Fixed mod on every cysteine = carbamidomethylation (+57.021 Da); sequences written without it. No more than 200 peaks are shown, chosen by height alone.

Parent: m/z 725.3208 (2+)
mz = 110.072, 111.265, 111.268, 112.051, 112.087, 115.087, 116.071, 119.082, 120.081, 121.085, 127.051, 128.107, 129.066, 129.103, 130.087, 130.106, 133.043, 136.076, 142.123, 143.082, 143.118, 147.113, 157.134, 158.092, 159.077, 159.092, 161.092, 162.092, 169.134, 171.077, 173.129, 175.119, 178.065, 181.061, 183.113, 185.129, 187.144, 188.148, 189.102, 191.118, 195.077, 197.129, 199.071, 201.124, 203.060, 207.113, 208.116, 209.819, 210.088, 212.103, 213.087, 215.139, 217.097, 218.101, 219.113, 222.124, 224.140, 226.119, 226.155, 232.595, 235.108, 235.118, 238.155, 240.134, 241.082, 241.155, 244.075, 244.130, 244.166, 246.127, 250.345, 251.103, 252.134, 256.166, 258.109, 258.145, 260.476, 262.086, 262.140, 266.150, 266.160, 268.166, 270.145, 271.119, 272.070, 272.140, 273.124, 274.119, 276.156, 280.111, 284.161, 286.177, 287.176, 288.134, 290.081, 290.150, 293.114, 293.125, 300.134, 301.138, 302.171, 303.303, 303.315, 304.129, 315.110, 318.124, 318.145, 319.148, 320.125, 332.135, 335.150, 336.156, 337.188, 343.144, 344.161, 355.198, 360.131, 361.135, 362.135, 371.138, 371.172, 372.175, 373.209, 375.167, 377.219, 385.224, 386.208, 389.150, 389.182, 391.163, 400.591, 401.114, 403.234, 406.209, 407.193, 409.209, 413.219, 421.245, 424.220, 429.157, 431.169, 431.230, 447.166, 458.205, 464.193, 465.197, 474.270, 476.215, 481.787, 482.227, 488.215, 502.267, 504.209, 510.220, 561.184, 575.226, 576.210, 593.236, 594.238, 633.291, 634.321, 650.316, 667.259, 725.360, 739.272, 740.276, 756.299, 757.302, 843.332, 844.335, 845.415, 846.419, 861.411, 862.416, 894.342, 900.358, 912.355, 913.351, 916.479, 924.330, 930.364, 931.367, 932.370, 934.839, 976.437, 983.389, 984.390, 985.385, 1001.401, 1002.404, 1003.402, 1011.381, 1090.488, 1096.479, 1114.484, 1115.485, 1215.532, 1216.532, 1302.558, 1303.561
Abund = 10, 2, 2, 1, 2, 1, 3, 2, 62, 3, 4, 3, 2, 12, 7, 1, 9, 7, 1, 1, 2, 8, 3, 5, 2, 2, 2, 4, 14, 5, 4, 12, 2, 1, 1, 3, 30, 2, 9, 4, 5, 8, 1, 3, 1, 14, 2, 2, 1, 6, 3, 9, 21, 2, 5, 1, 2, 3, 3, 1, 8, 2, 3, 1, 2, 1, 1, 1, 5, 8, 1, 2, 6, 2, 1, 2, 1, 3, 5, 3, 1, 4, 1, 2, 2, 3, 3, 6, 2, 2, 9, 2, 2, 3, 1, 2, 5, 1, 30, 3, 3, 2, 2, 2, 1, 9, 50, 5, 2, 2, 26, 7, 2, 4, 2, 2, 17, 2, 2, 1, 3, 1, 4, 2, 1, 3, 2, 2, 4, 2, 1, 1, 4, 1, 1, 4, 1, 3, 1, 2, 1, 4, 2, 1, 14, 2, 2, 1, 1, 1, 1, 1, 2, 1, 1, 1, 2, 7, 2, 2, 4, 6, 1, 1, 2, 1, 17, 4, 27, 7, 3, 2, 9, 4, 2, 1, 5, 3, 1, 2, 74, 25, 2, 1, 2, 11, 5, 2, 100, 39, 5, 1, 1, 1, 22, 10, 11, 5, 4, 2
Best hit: FSTIASSYEECR 99%
Modifications: only the fixed ones; Formula: C61H92N16O23S; Monoisotopic mass: 1448.6242 Da; Precursor error: +2.0 ppm; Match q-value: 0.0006; Taxon: Mus musculus; Order not shown by the fragments: none
Peak labels:
1001.40	y8
930.36	y7
120.08	immonium F
318.15	b3-H2O
1002.40	y8 iso1
187.14	internal TI-CO
843.33	y6
335.15	y2
931.37	y7 iso1
1114.48	y9
217.10	b2-H2O
756.30	y5
464.19	y3
207.11	a2
175.12	y1
1215.53	y10
983.39	y8-H2O
1115.49	y9 iso1
284.16	internal STI-H2O
133.04	immonium C(cam)
318.12	y2-NH3
215.14	internal TI
197.13	internal TI-H2O
235.11	b2
136.08	immonium Y
844.34	y6 iso1
593.24	y4
336.16	y2 iso1
158.09	y1-NH3
1216.53	y10 iso1
912.36	y7-H2O
319.15	b3-H2O iso1
984.39	y8-H2O iso1
1003.40	y8 iso2
293.11	internal YE
757.30	y5 iso1
431.23	b4-H2O
1302.56	y11
373.21	internal STIA
268.17	internal TIA-H2O
302.17	internal STI
157.13	internal IA-CO
185.13	internal IA
913.35	y7-H2O iso1
262.09	internal EC-CO
121.09	immonium F iso1
188.15	internal TI-CO iso1
251.10	internal SY
159.08	internal AS
447.17	y3-NH3
465.20	y3 iso1
932.37	y7 iso2
1303.56	y11 iso1
208.12	a2 iso1
272.07	internal EC-H2O
739.27	y5-NH3
576.21	y4-NH3
985.39	y8-H2O iso2
594.24	y4 iso1
112.09	immonium R-NH3
218.10	b2-H2O iso1
286.18	internal TIA
740.28	y5-NH3 iso1
290.08	internal EC
1096.48	y9-H2O
502.27	b5-H2O
575.23	y4-H2O

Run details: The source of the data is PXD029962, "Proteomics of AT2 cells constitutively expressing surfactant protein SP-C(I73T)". Material from Mus musculus was analysed. AT2 cells isolated, proteins extracted by MPLEx, reduced, alkylated, trypsin digested, C18 desalted; nanoLC (70 cm C18) on Q Exactive HF-X, data-dependent HCD, label-free. Sample conditions: strain: C57BL/6J; material: isolated lung alveolar type 2 cells; genotype: Sftpc I73T knock-in with Emc3 deletion in AT2 cells (I73T/CreERT;Emc3 flox/flox). Enzyme used for proteolysis: trypsin. MS/MS fragmentation: HCD.